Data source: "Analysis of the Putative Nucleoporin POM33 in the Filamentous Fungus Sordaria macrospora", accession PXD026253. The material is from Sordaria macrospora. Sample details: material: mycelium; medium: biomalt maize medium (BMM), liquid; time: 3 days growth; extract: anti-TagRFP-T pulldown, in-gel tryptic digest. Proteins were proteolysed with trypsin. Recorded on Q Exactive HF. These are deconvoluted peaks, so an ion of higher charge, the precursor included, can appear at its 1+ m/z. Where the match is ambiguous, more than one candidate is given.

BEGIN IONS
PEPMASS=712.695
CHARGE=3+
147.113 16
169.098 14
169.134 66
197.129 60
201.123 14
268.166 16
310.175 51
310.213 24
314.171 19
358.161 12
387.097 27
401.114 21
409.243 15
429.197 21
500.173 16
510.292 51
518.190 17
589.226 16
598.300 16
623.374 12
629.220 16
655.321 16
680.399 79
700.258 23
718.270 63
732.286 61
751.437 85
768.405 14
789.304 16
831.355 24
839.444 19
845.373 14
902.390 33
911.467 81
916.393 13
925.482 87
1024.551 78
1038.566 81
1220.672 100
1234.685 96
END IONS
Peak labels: {"y1": 147.113, "internal AP": 169.098, "internal PV-CO": 169.134, "internal PV": 197.129, "internal TV": 201.123, "internal APV": 268.166, "y2": 310.175, "internal PVL": 310.213, "internal LEA": 314.171, "internal DLE": 358.161, "b3-H2O": 387.097, "y3": 409.243, "internal DLEA": 429.197, "y4": 510.292, "b4": 518.190, "y5": 623.374, "b5-H2O": 629.220, "y6": 680.399, "b6-H2O": 700.258, "b6": 718.270, "y7": 751.437, "b7": 831.355, "b8": 902.390, "y8": 925.482, "y9": 1038.566, "y11": 1234.685}
Proposed peptide: EC[Carbamidomethyl]DLEAIAPVLC[Propionamide]AGITVYK
Reliability: 90%
Next best: n/a
Formula: C94H154N22O30S2 | Matched intensity: 68% | Bonds covered: 13 of 18 | Protein match: alcohol dehydrogenase (SMACR_02442, A0A8S8ZTK0) | Taxon: Sordaria macrospora | Precursor neutral mass: 2135.063 Da | Order not shown by the fragments: E1-L4, E5-A6, P9-V10